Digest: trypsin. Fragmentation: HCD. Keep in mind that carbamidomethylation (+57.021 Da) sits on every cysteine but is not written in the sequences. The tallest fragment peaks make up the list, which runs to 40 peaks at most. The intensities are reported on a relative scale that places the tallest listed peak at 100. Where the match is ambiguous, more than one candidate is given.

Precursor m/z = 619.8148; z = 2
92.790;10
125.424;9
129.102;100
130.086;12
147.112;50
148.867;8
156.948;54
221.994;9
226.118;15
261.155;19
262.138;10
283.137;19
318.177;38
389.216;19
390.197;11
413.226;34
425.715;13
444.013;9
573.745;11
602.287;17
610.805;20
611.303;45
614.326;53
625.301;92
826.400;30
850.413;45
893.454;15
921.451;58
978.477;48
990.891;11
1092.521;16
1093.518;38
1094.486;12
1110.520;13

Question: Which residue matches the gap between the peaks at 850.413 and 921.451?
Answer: The separation is 71.038, consistent with alanine (A) at residue mass 71.037.

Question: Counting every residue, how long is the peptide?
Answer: A total of 14 residues.

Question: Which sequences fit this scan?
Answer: GGAARPN[Deamidated]GPAAGNK [0.99]

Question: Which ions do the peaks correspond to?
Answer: 147.112 y1 | 261.155 y2 | 318.177 y3 | 389.216 y4 | 614.326 y7 | 826.400 y9 | 413.226 b5 | 625.301 b7 | 390.197 b9^2+ | 850.413 b10 | 425.715 b10^2+ | 921.451 b11 | 978.477 b12 | 1092.521 b13 | 129.102 y1-18 | 130.086 y1-17 | 893.454 a11 | 610.805 precursor-18^2+ | 611.303 precursor-17^2+ | 226.118 int(GPA)